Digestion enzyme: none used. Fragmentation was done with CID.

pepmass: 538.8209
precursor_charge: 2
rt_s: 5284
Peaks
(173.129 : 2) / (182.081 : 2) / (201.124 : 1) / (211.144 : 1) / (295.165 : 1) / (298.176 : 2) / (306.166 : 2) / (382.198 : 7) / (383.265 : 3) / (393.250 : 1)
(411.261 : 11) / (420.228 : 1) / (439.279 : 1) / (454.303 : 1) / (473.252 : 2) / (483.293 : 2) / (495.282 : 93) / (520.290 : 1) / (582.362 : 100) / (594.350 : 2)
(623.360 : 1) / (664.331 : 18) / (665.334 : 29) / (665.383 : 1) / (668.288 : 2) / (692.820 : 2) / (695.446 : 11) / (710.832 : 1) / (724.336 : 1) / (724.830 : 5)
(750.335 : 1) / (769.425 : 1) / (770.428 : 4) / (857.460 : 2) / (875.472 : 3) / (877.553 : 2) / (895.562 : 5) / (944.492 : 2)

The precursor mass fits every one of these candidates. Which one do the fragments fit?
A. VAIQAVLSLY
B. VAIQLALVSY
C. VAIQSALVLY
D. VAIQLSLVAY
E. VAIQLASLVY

A, that is, VAIQAVLSLY.

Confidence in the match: high
Fragment annotation: 182.081: y1+ | 295.165: y2+ | 382.198: y3+ | 483.293: b5+ | 495.282: y4+ | 582.362: b6+ | 594.350: y5+ | 665.383: y6+ | 695.446: b7+ | 877.553: b9-H2O+ | 895.562: b9+
Likely co-fragmented peptide: SLPLPNFSSL [z=2] - 201.124: b2+ | 298.176: b3+ | 306.166: y3+ | 411.261: b4+ | 664.331: y6+ | 769.425: b7+